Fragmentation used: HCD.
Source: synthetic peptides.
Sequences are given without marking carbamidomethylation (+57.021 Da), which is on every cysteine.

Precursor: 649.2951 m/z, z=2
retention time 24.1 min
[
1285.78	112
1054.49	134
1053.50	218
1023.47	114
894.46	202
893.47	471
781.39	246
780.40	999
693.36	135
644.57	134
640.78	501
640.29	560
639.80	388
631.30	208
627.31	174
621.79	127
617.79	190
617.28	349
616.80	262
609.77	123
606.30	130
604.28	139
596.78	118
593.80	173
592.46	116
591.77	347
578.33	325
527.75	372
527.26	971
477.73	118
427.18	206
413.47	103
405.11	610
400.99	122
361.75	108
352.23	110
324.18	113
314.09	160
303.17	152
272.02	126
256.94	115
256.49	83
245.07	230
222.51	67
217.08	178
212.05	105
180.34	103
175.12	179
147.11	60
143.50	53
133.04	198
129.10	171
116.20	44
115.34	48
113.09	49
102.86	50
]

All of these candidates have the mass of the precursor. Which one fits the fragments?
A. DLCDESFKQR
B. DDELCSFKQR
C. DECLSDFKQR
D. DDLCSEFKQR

C
Matched b and y ion counts: 3 for A, 3 for B, 10 for C and 4 for D.

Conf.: 99%
Annotation: {"y6": 780.40, "y8++": 527.26, "b3": 405.11, "prec-H2O++": 640.29, "prec-NH3++": 640.78, "y7": 893.47, "y9++": 591.77, "y4": 578.33, "b2": 245.07, "y8": 1053.50, "imm(C(cam))": 133.04, "y1": 175.12, "a2": 217.08, "y2": 303.17, "y5": 693.36}